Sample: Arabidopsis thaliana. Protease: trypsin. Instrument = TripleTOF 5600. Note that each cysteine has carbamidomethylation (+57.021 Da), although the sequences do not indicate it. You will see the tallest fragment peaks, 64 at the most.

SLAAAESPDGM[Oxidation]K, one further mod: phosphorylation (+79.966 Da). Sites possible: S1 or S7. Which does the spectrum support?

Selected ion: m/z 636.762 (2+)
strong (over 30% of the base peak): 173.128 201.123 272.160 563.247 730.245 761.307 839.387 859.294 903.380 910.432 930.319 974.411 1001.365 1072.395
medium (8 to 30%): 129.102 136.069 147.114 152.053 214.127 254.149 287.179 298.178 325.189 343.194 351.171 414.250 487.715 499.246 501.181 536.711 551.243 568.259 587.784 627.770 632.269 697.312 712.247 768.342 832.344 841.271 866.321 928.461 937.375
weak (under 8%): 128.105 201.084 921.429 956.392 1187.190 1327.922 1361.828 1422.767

The site turns out to be S7: SLAAAES[Phospho]PDGM[Oxidation]K. Localization to S7 is in line with b3 at 272.160, y9 at 1001.365 and y10 at 1072.395; localization to S1 is not.

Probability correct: 0.99
Ions assigned: 147.114 y1 | 351.171 y3 | 563.247 y5 | 730.245 y6 | 859.294 y7 | 930.319 y8 | 1001.365 y9 | 501.181 y9²⁺ | 1072.395 y10 | 536.711 y10²⁺ | 201.123 b2 | 272.160 b3 | 343.194 b4 | 129.102 y1-H2O | 632.269 y6-H3PO4 | 712.247 y6-H2O | 761.307 y7-H3PO4 | 841.271 y7-H2O | 832.344 y8-H3PO4 | 903.380 y9-H3PO4 | 974.411 y10-H3PO4 | 487.715 y10-H3PO4²⁺ | 254.149 b3-H2O | 325.189 b4-H2O | 173.128 a2 | 587.784 p-H3PO4²⁺ | 627.770 p-H2O²⁺